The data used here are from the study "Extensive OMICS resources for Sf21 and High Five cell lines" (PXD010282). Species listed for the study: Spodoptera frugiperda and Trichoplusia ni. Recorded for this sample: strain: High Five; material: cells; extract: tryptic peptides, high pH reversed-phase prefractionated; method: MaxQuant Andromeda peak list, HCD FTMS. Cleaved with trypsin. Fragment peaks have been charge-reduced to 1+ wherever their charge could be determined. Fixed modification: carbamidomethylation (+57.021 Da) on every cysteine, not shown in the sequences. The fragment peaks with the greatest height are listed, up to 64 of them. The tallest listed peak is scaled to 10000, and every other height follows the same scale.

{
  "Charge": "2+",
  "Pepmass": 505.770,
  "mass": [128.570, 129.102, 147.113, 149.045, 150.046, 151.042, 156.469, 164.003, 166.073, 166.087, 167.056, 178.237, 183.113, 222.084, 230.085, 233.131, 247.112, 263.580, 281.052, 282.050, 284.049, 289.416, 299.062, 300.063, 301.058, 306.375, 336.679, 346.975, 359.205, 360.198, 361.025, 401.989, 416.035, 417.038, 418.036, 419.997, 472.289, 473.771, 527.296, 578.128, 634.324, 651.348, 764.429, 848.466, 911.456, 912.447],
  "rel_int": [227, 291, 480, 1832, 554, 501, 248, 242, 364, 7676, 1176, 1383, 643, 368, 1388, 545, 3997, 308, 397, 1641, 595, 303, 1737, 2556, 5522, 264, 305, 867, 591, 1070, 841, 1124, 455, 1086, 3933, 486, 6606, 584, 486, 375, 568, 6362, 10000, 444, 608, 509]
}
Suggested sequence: VM(+15.99)IQNVYK (98%)
Mods: oxidation on M2 | Formula: C45H75N11O13S | Share of listed intensity explained: 34% | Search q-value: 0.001 | Observed mass: 1009.525 Da | Order not fixed by the main ion series: Q4-Y7
Assignments: 147.11 y1, 651.35 y5, 764.43 y6, 911.46 y7, 247.11 b2, 360.20 b3, 129.10 y1-H2O, 634.32 y5-NH3, 183.11 b2-CH4SO, 473.77 precursor-CH4SO^2